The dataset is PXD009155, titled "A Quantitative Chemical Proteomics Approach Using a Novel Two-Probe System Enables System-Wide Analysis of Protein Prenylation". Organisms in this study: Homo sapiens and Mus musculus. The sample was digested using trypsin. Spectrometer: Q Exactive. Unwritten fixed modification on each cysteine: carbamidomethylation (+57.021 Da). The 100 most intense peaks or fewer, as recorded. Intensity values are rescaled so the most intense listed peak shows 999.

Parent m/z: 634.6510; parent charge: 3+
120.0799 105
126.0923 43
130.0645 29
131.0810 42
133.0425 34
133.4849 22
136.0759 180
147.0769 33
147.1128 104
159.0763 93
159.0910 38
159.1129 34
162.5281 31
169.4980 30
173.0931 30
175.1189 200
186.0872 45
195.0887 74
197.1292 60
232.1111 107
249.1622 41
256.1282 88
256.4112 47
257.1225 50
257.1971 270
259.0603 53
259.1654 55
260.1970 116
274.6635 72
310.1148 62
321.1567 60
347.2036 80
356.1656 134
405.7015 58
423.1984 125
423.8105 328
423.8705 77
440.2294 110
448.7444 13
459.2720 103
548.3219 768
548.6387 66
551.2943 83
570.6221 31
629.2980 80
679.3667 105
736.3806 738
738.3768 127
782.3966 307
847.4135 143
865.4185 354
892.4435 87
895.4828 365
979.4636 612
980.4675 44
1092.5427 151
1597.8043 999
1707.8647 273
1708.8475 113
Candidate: HGDIKCVLNEGMPIYR [0.99]
PTMs: only the fixed ones | Calculated mass: 1900.9288 Da | Error: +1.3 ppm | Observed mass: 1900.931 Da | Order taken from the database: H1-G2, P13-Y15
Peak identities: immonium C(cam) 133.04, immonium Y 136.08, y_1 175.12, b_2 195.09, y_4++ 274.66, b_3 310.11, y_2-NH3 321.16, b_6++ 356.17, b_7++ 405.70, b_4 423.20, y_4 548.32, b_5 551.29, y_5 679.37, y_6 736.38, y_7-H2O 847.41, y_7 865.42, y_8 979.46, y_8 13C 980.47, y_9 1092.54, y_14 1707.86